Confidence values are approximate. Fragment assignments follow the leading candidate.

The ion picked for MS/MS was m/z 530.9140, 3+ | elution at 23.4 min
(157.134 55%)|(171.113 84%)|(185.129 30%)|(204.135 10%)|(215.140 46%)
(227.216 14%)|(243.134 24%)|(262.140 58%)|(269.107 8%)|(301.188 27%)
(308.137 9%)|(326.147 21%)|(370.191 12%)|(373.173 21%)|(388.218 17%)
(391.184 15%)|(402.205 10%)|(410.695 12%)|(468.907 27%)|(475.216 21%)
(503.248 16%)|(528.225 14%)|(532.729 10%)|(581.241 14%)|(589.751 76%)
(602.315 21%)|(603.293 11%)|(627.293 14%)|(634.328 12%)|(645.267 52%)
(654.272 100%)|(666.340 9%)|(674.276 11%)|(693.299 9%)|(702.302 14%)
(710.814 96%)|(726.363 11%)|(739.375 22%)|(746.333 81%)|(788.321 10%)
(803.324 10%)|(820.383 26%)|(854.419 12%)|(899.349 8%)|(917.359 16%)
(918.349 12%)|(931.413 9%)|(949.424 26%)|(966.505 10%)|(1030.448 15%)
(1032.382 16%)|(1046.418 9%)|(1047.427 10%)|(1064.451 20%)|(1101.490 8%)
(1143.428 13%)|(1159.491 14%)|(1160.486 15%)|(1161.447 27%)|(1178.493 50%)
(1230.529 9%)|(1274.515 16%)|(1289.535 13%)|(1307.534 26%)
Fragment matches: 262.140 is y2 +DK, 391.184 is y3 +E, 820.383 is y7, 410.695 is y7^2, 949.424 is y8 +E, 475.216 is y8^2, 1064.451 is y9 +D, 532.729 is y9^2, 1178.493 is y10 +N, 589.751 is y10^2, 1307.534 is y11 +E, 654.272 is y11^2, 710.814 is y12^2 +L, 746.333 is y13^2 +A, 171.113 is b2 +VA, 373.173 is y3-H2O, 931.413 is y8-H2O, 1047.427 is y9-NH3, 1160.486 is y10-H2O, 581.241 is y10-NH3^2, 1289.535 is y11-H2O, 645.267 is y11-H2O^2, 702.302 is y12-NH3^2, 157.134 is AL-CO internal, 185.129 is AL internal, 215.140 is LE-CO internal, 243.134 is LE internal
Best candidate: VALENDEGRTDEDK - 99%
Modifications: none
Chemical formula: C63H103N19O29
Monoisotopic mass: 1589.7169 Da
Share of listed intensity explained: 66%
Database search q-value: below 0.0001
Source protein: Ataxin 2-like (atxn2l, F1QA42)
Residues: 262-275
Taxon: Danio rerio

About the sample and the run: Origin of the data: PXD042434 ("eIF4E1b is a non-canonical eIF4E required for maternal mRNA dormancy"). The biological source of the sample is Danio rerio. Digestion enzyme: trypsin. The data were collected using HCD fragmentation.